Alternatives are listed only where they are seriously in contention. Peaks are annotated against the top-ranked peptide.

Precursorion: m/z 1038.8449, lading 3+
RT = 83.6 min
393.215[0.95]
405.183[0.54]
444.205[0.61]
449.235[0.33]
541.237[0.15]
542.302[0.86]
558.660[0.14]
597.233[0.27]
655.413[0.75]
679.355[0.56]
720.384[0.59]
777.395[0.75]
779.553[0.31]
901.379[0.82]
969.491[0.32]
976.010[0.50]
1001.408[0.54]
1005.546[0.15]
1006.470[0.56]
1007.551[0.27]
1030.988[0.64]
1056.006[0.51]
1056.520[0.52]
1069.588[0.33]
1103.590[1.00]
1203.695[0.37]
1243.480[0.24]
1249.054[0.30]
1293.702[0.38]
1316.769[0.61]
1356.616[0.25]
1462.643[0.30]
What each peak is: 449.235 (y5+) | 720.384 (y8+) | 777.395 (y9+) | 1103.590 (y12+) | 1243.480 (b10+)
Rank 1: NPGEYEYFENLTLNDLVVQVGGLTGSASK
Conf.: 60%
Neutral mass: 3113.513 Da

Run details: The sample derives from Flavobacterium johnsoniae. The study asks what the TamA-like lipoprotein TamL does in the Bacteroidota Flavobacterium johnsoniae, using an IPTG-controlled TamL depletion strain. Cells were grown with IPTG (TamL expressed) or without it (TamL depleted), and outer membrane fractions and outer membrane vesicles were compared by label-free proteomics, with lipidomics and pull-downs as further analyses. The sample: medium: CYE medium. For digestion, trypsin was used. The measurements were made on timsTOF Pro.